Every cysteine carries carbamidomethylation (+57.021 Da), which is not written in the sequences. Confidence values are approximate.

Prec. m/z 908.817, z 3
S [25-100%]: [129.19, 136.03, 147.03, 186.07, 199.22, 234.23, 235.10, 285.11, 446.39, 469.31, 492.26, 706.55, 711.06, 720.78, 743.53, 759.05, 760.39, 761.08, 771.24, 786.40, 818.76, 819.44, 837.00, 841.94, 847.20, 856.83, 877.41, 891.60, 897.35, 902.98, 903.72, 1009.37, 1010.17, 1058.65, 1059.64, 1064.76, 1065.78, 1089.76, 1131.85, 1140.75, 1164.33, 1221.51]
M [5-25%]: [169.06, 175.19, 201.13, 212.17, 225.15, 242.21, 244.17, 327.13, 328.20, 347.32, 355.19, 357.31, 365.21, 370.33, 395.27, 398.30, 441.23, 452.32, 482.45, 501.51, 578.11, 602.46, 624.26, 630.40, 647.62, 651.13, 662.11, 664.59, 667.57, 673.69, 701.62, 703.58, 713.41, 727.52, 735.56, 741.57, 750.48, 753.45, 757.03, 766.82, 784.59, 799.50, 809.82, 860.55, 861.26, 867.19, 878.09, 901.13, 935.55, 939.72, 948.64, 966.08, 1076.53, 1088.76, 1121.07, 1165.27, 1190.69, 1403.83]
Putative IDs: {"GQVLAKPGSIHPHTTFESEVYVLSK": "confident"}
Modifications: none
Bonds covered: 14 of 24
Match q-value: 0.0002
Neutral mass: 2723.429 Da
Ions assigned: immonium Y = 136.03, y1 = 147.03, b2-NH3 = 169.06, b2 = 186.07, y2 = 234.23, b3 = 285.11, y3 = 347.32, b4 = 398.30, y4 = 446.39, b5-NH3 = 452.32, b5 = 469.31, b13++ = 662.11, b14-H2O++ = 703.58, b21+++ = 760.39, y14++ = 818.76, y23+++ = 847.20, b17++ = 901.13, prec-H2O+++ = 902.98, b19++ = 1009.37, b20++ = 1058.65, y19++ = 1064.76, b11 = 1088.76, y21++ = 1164.33

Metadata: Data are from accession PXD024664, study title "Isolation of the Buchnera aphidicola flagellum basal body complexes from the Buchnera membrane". Source species: Buchnera aphidicola str. APS (Acyrthosiphon pisum). Experimental condition: strain: APS (symbiont of Acyrthosiphon pisum); material: Buchnera cells isolated from pea aphids; host: Acyrthosiphon pisum line LSR1, 4th instar. The digesting enzyme was trypsin. The experiment used Orbitrap Fusion as its mass spectrometer. Fragment masses are of low resolution, good to about 0.5 m/z.